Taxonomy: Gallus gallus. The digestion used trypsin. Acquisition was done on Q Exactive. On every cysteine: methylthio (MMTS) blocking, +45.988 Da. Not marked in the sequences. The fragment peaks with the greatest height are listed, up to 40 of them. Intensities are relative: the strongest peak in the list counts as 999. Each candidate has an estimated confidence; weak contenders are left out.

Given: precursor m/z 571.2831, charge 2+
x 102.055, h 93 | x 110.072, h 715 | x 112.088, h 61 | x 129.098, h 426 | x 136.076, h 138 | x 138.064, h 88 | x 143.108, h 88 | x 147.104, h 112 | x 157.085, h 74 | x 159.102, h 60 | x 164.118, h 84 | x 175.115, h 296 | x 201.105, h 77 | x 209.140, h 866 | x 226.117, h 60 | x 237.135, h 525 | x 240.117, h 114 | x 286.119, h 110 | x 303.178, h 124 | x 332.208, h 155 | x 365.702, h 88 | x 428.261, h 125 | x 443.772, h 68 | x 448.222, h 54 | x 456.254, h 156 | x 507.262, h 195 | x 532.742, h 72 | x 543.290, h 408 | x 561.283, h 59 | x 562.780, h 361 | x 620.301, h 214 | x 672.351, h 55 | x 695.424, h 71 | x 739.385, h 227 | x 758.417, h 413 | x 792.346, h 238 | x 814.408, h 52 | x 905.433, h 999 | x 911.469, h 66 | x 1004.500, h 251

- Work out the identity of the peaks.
  * 303.18 = y2
* 620.30 = y5
* 792.35 = y7
* 905.43 = y8
* 1004.50 = y9
* 237.14 = b2
* 332.21 = b3-H2O
* 209.14 = a2
* 102.06 = imm. E
* 110.07 = imm. H
* 112.09 = imm. R-NH3

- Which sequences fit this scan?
  1. HVLGDSTEQR	very strong

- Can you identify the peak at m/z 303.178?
  m/z 303.178 corresponds to y2, i.e. the last 2 residues (QR), charge 1+.

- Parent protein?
  Alanine--tRNA ligase (AARS2, A0A8V0Z700), residues 644 to 653 (not unique: other genes encoding it, 1).

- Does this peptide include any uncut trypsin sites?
  Zero missed sites.

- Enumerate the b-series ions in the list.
  b2.